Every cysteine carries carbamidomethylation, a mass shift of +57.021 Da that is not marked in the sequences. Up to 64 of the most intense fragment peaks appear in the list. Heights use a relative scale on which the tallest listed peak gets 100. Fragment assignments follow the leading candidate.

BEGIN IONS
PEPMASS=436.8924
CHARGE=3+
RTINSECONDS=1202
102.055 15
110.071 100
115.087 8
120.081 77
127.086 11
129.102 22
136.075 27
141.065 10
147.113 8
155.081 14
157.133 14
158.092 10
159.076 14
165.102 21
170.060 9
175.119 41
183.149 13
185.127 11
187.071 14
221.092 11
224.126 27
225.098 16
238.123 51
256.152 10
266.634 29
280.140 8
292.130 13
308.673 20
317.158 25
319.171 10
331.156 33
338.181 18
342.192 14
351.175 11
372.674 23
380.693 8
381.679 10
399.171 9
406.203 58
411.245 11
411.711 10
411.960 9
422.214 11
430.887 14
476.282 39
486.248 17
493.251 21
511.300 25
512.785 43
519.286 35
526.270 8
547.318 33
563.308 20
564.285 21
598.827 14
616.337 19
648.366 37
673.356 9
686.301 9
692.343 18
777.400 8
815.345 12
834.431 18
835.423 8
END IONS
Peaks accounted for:
102.055  imm(E)
110.071  imm(H)
158.092  y1-NH3
175.119  y1
225.098  b2
238.123  b4 2+
266.634  b5 2+
331.156  b6 2+
338.181  b3
372.674  b7-H2O 2+
380.693  y7-NH3 2+
381.679  b7 2+
430.887  p-H2O 3+
476.282  y4
486.248  y9 2+
547.318  y5
648.366  y6
834.431  y8
Sequence: HSIHGETASTIR
Conf.: 0.99
Also possible: none found
Modified residues: none
Monoisotopic mass: 1307.6582 Da
Mass error: -2.2 ppm
Share of listed intensity explained: 39%
Bond coverage: 8 of 11
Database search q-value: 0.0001
From protein: Hexokinase (HXK, Q969A8)
Residues: 340-351
Observed mass: 1307.655 Da
Residues the ladder does not order: H1-S2, S9-I11

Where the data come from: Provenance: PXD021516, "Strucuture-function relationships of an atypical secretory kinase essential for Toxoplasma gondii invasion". The sample material stems from Toxoplasma gondii GT1. The digest was prepared with trypsin. Instrument = Q Exactive Plus.